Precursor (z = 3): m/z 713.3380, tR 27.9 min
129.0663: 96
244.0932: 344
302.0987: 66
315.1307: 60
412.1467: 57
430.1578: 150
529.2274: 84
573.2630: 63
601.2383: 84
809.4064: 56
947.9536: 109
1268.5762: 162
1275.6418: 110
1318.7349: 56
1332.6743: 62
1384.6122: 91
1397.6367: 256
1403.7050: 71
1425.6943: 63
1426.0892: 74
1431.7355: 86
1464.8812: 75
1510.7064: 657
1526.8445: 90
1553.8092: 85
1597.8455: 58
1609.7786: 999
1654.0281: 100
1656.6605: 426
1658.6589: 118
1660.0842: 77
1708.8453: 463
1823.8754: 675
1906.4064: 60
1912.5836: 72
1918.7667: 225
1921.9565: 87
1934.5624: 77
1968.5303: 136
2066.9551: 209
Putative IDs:
- AGDADVVIEARSGPQAHEGAGM (probable)
Modifications: none; Chemical formula: C87H140N28O33S; Calculated monoisotopic mass: 2136.9858 Da; Mass error: +3.0 ppm; Protein match: Neuropeptide-Like Protein (nlp-20, Q94233); Location: 56-77; Observed mass: 2136.992 Da; Residues the ladder does not order: A10-A16, H17-M22
Marked peaks:
601.24,y6
1268.58,y13
1397.64,y14
1510.71,y15
1609.78,y16
1708.85,y17
1823.88,y18
947.95,y19^2+
2066.96,y21
129.07,b2
244.09,b3
315.13,b4
430.16,b5
529.23,b6
412.15,b5-H2O
302.10,int(DAD)

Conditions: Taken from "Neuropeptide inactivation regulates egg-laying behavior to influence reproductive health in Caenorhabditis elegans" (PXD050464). The sample was prepared from Caenorhabditis elegans. Recorded for this sample: material: whole worms (adult hermaphrodites); time: day 2 adult; extract: acidified methanol, hexane delipidated, size-exclusion >700 Da, C18 desalted (endogenous peptides). Was there a digestion step? No, the peptides were measured without protease treatment. Measurements were performed with Q Exactive as the instrument.